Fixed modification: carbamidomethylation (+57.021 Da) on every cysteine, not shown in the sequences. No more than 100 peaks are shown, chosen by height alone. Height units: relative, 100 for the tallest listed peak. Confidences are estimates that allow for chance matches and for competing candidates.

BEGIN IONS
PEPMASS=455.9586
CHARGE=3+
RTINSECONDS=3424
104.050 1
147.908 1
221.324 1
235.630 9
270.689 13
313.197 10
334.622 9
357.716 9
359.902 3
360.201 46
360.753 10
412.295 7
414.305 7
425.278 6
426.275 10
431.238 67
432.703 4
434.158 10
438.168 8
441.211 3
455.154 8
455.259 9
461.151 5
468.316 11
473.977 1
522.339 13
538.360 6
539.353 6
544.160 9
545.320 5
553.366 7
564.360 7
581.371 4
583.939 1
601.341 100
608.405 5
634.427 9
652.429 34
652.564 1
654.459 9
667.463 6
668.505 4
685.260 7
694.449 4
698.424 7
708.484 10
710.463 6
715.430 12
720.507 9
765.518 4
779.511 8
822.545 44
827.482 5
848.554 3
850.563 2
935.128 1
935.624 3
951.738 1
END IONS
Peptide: VKPTILLGLAGAGR
Confidence in the match: 0.99
Not ruled out: n/a
Mods: none
Monoisotopic mass: 1364.8504 Da
Intensity explained: 60%
Bond coverage: 7 of 13
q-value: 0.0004
Protein match: Malic enzyme (CHLRE_06g268750v5, A0A2K3DN65)
Taxon: Chlamydomonas reinhardtii
Measured neutral mass: 1364.854 Da
Residues whose order the peaks leave open: V1-T4, G11-R14
Matched peaks: y4 (360.201) | y5 (431.238) | y7 (601.341) | y8++ (357.716) | b4 (426.275) | b5 (539.353) | b6 (652.429) | b7 (765.518) | b8 (822.545) | b9 (935.624) | b9++ (468.316) | b5-NH3 (522.339) | b6-H2O (634.427) | internal PTIL (425.278) | internal PTILL (538.360)

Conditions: The sample comes from Chlamydomonas reinhardtii. The sample: material: purified mitochondria; extract: immunoprecipitation eluate. Protease used: trypsin. Tandem mass spectra were obtained on Q Exactive.